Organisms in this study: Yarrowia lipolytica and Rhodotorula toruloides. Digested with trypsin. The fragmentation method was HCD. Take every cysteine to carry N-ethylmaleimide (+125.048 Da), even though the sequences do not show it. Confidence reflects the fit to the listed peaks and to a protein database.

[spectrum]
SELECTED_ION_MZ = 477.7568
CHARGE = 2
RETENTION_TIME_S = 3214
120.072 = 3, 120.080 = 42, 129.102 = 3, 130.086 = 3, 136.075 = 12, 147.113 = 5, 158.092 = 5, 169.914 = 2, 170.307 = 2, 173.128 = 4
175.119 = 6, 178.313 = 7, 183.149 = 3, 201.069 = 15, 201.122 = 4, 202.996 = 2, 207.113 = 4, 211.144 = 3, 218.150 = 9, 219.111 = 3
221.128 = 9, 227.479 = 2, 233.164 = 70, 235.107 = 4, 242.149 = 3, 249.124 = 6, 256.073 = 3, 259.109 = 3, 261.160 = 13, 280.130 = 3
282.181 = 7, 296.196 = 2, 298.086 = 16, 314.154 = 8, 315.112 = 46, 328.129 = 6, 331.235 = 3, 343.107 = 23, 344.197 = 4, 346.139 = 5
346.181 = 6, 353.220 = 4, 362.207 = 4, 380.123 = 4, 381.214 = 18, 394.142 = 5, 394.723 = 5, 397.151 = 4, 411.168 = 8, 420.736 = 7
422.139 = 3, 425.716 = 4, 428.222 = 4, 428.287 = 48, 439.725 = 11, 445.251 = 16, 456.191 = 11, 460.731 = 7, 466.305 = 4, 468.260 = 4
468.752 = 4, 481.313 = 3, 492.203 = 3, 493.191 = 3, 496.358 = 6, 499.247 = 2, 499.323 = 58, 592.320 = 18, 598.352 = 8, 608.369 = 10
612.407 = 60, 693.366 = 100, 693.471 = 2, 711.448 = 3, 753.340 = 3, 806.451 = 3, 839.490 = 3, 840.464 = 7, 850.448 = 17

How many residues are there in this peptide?
8 residues long.

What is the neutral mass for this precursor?
Mass (neutral) 953.499 Da, computed as (m/z − 1.00728) × 2.

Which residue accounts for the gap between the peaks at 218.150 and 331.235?
A difference of 113.085 is observed; it matches leucine or isoleucine (L/I), residue mass 113.084.

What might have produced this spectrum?
1. NCLAPLAK	firm

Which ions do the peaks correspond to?
129.102 y1-H2O; 130.086 y1-NH3; 147.113 y1; 201.122 y2-NH3; 218.150 y2; 282.181 int. LAP; 315.112 a2; 331.235 y3; 343.107 b2; 353.220 int. APLA; 420.736 y7(2+); 428.287 y4; 456.191 b3; 468.752 precursor-H2O(2+); 499.323 y5; 612.407 y6; 840.464 y7

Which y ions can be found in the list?
y1, y2, y3, y4, y5, y6 and y7.